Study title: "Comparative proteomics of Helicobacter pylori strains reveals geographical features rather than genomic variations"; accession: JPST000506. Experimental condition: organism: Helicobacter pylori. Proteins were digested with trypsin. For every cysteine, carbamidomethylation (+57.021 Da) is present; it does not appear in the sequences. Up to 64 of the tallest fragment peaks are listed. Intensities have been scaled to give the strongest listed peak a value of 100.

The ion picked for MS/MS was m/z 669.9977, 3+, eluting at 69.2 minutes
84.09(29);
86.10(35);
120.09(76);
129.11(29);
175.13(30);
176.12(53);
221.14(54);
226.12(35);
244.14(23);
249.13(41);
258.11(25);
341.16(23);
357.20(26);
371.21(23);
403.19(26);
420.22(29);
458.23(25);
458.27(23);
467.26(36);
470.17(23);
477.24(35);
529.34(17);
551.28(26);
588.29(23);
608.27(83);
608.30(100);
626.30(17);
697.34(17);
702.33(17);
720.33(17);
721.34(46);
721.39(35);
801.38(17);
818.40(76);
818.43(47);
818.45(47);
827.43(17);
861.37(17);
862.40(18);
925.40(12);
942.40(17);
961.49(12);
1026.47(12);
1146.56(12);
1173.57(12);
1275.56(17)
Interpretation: FTLDKQEVNDPLGMSGTR
Assignment confidence: 0.99
Formula: C85H138N24O30S; Theoretical neutral mass: 2006.9731 Da; Matched intensity: 35%; Source protein: Cell division protein FtsA (ftsA, O25629); Residues: 155-172; Taxon: Helicobacter pylori; Stretches of unproven order: F1-T2, L3-D4, N9-D10, S15-R18
Explained peaks: 249.13 (b2), 403.19 (y4-NH3), 420.22 (y4), 458.23 (y9-H2O²⁺), 458.27 (int(TLDK)), 477.24 (b4), 551.28 (y5), 588.29 (b5-NH3), 608.27 (y6), 702.33 (y13²⁺), 721.39 (y7), 801.38 (y8-NH3), 818.43 (y8), 862.40 (b7), 961.49 (b8), 1146.56 (y11), 1173.57 (b10-NH3), 1275.56 (y12)